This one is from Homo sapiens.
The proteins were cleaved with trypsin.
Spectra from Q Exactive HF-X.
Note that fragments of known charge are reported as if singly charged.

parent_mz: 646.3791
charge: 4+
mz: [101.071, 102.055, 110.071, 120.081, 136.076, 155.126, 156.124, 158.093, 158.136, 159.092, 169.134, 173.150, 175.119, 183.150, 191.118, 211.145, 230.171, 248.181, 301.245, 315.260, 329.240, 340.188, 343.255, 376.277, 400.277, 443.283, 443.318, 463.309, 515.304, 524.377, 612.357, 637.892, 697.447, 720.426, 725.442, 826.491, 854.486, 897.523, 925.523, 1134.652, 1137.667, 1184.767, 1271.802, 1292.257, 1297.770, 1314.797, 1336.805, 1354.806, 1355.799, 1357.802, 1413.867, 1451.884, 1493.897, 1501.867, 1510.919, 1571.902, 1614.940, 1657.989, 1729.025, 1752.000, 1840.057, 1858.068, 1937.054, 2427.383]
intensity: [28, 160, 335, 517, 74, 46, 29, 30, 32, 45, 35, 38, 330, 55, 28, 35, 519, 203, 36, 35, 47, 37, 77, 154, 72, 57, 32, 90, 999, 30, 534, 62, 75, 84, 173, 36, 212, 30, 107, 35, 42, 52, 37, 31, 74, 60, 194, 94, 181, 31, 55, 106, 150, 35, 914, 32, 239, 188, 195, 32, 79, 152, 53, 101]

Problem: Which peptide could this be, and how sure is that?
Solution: (+229.16)-LGDPLEAFPVFK(+229.16)K(+229.16)YDR (0.99)

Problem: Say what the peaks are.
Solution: 102.055 -> E immonium, 120.081 -> F immonium, 136.076 -> Y immonium, 158.093 -> y1-NH3, 175.119 -> y1, 183.150 -> int(PL-CO), 211.145 -> int(PL), 230.171 -> intact tag, 315.260 -> a1, 340.188 -> int(PLE), 343.255 -> b1, 400.277 -> b2, 515.304 -> b3, 612.357 -> b4, 697.447 -> a5, 725.442 -> b5, 826.491 -> a6, 854.486 -> b6, 897.523 -> a7, 925.523 -> b7, 1297.770 -> y6-NH3, 1314.797 -> y6, 1413.867 -> y7, 1493.897 -> y8-NH3, 1510.919 -> y8, 1657.989 -> y9, 1729.025 -> y10, 1840.057 -> y11-H2O, 1858.068 -> y11

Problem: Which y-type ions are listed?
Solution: y1, y6, y7, y8, y9, y10 and y11.

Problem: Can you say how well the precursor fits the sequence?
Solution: Theory gives m/z 646.3792; the error is then -0.1 ppm.